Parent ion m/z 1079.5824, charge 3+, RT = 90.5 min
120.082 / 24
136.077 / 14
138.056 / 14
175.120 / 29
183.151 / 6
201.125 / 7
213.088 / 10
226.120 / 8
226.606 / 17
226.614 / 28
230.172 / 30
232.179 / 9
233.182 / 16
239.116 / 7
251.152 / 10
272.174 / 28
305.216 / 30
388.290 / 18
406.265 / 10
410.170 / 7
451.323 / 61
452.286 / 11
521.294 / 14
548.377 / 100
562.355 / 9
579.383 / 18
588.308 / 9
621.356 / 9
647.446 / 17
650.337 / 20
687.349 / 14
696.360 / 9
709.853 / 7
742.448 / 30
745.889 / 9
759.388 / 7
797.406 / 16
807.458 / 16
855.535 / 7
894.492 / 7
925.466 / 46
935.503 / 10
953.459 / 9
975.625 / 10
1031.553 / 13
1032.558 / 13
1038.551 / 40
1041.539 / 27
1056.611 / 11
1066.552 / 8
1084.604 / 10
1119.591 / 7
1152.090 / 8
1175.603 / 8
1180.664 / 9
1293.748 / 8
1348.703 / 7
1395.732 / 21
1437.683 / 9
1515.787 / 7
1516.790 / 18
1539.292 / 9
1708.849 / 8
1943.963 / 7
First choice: [TMTpro]-TSQSVSGEEVDTMEVQHLSQIVPK[TMTpro]
P(correct): 90%
Could also be: n/a
Molecular formula: C126[13C]14H232N32[15N]4O48S; Theoretical neutral mass: 3235.6892 Da; Taxon: Mus musculus; Neutral mass: 3235.725 Da
Peak annotations: y2 = 548.377 | y1 = 451.323 | cleaved tag = 305.216 | y3 = 647.446 | b5 = 807.458 | y6 = 975.625 | b1 = 406.265 | b3 = 621.356 | b6 = 894.492

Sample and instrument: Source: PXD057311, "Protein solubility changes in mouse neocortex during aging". The specimen is from Mus musculus. Conditions of this sample: run type: fraction series; material: neocortex; fraction: basic pH fraction 64. The digest was prepared with trypsin. The peptide ions were fragmented by HCD; the mass spectrometer was Orbitrap Exploris 480.